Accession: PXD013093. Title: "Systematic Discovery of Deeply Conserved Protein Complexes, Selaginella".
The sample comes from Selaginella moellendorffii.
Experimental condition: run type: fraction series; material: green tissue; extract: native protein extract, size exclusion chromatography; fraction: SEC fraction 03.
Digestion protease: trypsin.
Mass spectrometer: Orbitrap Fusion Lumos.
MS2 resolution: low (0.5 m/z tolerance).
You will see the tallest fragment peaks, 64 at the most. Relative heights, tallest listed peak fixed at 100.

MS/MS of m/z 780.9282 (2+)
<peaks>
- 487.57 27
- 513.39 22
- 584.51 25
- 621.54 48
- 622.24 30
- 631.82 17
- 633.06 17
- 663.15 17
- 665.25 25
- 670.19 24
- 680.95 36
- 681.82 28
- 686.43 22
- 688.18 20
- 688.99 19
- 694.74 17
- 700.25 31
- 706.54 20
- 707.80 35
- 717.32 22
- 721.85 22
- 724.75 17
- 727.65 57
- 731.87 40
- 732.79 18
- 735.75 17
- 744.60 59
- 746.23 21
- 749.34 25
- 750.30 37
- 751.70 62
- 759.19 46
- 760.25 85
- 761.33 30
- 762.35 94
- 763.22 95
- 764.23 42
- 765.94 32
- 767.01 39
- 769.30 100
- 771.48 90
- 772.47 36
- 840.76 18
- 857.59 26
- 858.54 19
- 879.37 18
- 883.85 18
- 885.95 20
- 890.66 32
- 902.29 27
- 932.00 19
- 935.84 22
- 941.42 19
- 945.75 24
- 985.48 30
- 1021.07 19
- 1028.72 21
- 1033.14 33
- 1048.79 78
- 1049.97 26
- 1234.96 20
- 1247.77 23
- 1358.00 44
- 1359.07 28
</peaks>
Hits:
  AALASVIM(ox)GM(ox)APVLGK (0.90)
Formula: C68H121N17O20S2; Theoretical neutral mass: 1559.8415 Da; Intensity explained: 15%; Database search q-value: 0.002; Order taken from the database: A1-A4, S5-V6, M8-G9, A11-L14, G15-K16
What each peak is:
m/z 1048.79: y10
m/z 1358.00: b14
m/z 731.87: y7
m/z 1359.07: b14 13C
m/z 1049.97: y10 13C
m/z 584.51: y6
m/z 935.84: y9
m/z 513.39: b6 or y5
m/z 1234.96: y12
m/z 732.79: y7 13C